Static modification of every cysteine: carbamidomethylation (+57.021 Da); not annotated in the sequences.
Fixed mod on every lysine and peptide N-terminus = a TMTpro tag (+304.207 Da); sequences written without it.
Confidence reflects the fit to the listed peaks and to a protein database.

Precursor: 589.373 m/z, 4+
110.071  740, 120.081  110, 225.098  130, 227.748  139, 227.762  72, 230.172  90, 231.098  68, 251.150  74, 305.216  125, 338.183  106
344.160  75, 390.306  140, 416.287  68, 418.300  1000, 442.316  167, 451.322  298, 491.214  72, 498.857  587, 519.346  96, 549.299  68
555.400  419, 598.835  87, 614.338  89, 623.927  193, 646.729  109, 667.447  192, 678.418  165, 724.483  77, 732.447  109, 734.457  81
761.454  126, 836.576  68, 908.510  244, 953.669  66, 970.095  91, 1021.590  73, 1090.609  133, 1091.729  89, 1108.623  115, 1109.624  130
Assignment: IPYTELSHIIKK
Assignment confidence: almost certain
Other possibilities: -
PTMs: only the fixed ones; Elemental formula: C92[13C]21H187N19[15N]6O27; Intensity explained: 79%; Bond coverage: 9 of 11; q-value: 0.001; Organism: Homo sapiens; Observed mass: 2353.463 Da
Labelled peaks: 418.300 (b1); 110.071 (immonium H); 498.857 (y3++); 555.400 (y4++); 451.322 (y1); 908.510 (b5); 623.927 (y5++); 667.447 (y6++); 442.316 (y2++); 678.418 (b3); 390.306 (a1); 1090.609 (b7-H2O); 225.098 (int(SH)); 1109.624 (b7 13C); 761.454 (b4-H2O); 305.216 (whole tag); 1108.623 (b7); 338.183 (int(LSH)); 614.338 (b8-H2O++); 251.150 (int(HI)); 1021.590 (b6); 491.214 (int(PYTE)); 416.287 (y5+++); 231.098 (int(TE))

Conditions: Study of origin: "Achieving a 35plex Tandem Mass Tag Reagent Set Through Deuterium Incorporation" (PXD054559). Source species: Homo sapiens. Sample conditions: material: cells. The digesting enzyme was trypsin. The method of fragmentation was HCD.